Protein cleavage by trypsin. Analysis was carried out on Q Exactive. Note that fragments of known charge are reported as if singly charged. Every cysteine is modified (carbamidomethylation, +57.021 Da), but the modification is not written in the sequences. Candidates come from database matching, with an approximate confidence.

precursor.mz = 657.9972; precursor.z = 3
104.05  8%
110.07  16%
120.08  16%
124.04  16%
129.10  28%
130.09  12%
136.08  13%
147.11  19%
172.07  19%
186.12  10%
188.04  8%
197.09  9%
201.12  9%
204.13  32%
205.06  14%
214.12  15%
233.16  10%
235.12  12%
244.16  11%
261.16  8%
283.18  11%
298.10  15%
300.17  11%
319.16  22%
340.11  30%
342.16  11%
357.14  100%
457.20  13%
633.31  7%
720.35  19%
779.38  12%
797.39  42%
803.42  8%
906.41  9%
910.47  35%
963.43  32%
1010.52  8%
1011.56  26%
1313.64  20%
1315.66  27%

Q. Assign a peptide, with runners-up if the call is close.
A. FGHPSGTLLVGGESSQVDGK
Match confidence: 0.99

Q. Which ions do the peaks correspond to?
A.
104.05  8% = unknown
110.07  16% = Imm-H
120.08  16% = Imm-F
124.04  16% = unknown
129.10  28% = y1-H2O
130.09  12% = y1-NH3
136.08  13% = unknown
147.11  19% = y1
172.07  19% = unknown
186.12  10% = y2-H2O
188.04  8% = unknown
197.09  9% = unknown
201.12  9% = unknown
204.13  32% = y2
205.06  14% = unknown
214.12  15% = internal-VGG
233.16  10% = unknown
235.12  12% = unknown
244.16  11% = unknown
261.16  8% = unknown
283.18  11% = unknown
298.10  15% = unknown
300.17  11% = unknown
319.16  22% = y3
340.11  30% = unknown
342.16  11% = b3
357.14  100% = unknown
457.20  13% = unknown
633.31  7% = unknown
720.35  19% = y7
779.38  12% = b8-H2O
797.39  42% = b8
803.42  8% = unknown
906.41  9% = y9
910.47  35% = b9
963.43  32% = y10
1010.52  8% = unknown
1011.56  26% = unknown
1313.64  20% = unknown
1315.66  27% = unknown

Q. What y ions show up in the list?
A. y1, y2, y3, y7, y9 and y10.